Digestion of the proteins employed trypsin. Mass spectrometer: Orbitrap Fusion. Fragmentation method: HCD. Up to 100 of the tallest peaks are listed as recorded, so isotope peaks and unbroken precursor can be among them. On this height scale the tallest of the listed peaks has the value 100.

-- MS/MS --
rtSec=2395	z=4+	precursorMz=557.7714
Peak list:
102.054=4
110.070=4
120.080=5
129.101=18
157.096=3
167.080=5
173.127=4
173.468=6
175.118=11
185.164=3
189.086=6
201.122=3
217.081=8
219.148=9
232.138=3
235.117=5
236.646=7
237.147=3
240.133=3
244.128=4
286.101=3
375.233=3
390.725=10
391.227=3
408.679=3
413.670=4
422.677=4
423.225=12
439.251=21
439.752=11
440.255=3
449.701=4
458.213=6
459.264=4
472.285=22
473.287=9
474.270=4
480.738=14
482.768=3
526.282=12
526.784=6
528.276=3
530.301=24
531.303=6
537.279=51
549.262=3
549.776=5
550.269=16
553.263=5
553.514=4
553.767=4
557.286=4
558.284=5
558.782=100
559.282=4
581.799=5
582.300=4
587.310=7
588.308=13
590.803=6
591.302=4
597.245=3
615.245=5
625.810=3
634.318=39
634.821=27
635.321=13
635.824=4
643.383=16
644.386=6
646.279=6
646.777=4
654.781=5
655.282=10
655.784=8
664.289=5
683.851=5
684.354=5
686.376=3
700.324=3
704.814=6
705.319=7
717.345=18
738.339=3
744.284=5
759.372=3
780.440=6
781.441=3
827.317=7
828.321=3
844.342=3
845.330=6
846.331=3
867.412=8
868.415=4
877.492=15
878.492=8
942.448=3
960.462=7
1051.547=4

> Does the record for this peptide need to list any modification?
Nope.

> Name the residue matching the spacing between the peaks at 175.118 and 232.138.
A residue mass of 57.021, that of glycine (G), matches the observed gap of 57.020.

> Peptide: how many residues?
Peptide length = 20 residues.

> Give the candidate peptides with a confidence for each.
QMEKDETVSESSPHIANIGR (firm)

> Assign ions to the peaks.
102.054: immonium E | 110.070: immonium H | 175.118: y1 | 232.138: y2 | 390.725: y7++ | 391.227: y7++ 13C | 422.677: b7-H2O++ | 439.251: y8++ | 439.752: y8++ 13C | 440.255: y8++ 13C2 | 459.264: y4 | 482.768: y9++ | 526.282: y10++ | 526.784: y10++ 13C | 530.301: y5 | 531.303: y5 13C | 553.263: prec-H2O++++ | 553.514: prec-NH3++++ | 553.767: prec-NH3++++ 13C | 581.799: y11-H2O++ | 582.300: y11-H2O++ 13C | 590.803: y11++ | 591.302: y11++ 13C | 615.245: b5-NH3 | 625.810: y12-NH3++ | 634.318: y12++ | 634.821: y12++ 13C | 635.321: y12++ 13C2 | 635.824: y12++ 13C3 | 643.383: y6 | 644.386: y6 13C | 683.851: y13++ | 684.354: y13++ 13C | 744.284: b6-NH3 | 780.440: y7 | 781.441: y7 13C | 844.342: b7-H2O | 845.330: b7-NH3 | 846.331: b7-NH3 13C | 877.492: y8 | 878.492: y8 13C | 1051.547: y10
Further peaks fit a co-eluting peptide: LVNSHSM[Oxidation]HETSSVLVDPVTR (4+), giving 375.233: y3 | 472.285: y4 | 587.310: y5 | 686.376: y6